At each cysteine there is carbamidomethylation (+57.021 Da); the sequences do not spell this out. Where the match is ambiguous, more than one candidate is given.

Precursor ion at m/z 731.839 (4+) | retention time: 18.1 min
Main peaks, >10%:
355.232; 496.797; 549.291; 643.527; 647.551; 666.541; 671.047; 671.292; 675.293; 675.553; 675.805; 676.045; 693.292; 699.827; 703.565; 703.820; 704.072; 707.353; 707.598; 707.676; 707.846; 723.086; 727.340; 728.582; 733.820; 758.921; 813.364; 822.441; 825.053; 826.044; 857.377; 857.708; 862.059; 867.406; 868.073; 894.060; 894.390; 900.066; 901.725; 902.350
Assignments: nothing assigned
Peptide call: none found
Precursor neutral mass: 2923.327 Da

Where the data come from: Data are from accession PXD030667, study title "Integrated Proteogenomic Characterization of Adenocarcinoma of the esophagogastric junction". The sample material stems from Homo sapiens. Proteins were digested with trypsin. The data come from autoflex.